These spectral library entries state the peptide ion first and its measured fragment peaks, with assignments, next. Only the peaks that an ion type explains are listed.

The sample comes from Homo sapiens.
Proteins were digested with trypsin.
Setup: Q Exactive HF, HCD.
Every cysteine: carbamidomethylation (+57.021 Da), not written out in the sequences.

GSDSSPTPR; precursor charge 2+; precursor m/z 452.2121
117.066 15 a2
127.050 17 b2-H2O
145.061 17 b2
158.092 14 y1-NH3
175.119 100 y1
242.077 15 b3-H2O
255.145 9 y2-NH3
272.171 10 y2
470.272 71 y4
557.305 25 y5
644.335 32 y6
759.361 23 y7
Confidence: high, 99%

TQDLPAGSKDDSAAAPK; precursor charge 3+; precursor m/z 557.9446
101.071 27 imm Q
129.102 49 y1-H2O
130.086 8 y1-NH3
147.113 29 y1
212.103 9 b2-H2O
226.119 21 int PAG
226.155 16 y2-H2O
230.113 30 b2
244.165 100 y2
345.140 23 b3
523.754 7 y11 2+
544.312 12 y6
607.804 67 y13 2+
664.342 12 y14 2+
721.864 16 y15 2+
774.361 8 y8
777.372 7 y16-NH3 2+
1046.506 9 y11
1117.543 7 y12
Confidence: high, 99%